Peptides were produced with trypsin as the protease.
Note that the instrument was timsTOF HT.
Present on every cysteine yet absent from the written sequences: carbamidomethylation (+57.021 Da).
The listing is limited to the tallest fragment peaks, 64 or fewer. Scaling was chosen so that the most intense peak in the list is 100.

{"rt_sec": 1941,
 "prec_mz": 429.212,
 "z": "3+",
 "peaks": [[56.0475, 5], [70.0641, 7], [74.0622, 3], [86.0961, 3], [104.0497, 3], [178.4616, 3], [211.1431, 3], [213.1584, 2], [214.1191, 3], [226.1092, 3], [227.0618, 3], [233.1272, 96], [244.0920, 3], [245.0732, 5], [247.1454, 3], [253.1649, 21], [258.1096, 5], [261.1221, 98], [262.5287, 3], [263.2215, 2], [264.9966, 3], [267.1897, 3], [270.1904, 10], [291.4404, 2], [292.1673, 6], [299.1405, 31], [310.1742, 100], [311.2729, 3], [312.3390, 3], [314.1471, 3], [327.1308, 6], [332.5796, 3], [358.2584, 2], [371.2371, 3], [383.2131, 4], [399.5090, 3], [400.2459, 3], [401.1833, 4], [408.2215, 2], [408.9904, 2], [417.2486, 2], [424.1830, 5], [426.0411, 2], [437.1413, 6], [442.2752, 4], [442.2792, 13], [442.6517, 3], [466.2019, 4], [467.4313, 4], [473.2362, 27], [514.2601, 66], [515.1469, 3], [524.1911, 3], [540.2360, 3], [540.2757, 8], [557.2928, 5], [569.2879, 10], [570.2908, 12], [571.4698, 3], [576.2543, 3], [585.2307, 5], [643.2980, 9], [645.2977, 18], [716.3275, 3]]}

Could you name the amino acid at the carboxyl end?
K = lysine.

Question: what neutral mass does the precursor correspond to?
1284.614 Da; that is (m/z − 1.00728) times 3.

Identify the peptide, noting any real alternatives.
* LREDMAPYYK: 0.99

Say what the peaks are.
70.0641 = P immonium; 86.0961 = L/I immonium; 253.1649 = b2-NH3; 270.1904 = b2; 310.1742 = y2; 314.1471 = b5-H2O 2+; 371.2371 = a3; 424.1830 = int PYY; 473.2362 = y3; 514.2601 = b4; 570.2908 = y4; 645.2977 = b5

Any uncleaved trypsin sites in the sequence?
The enzyme failed to cut after R2, giving a count of 1.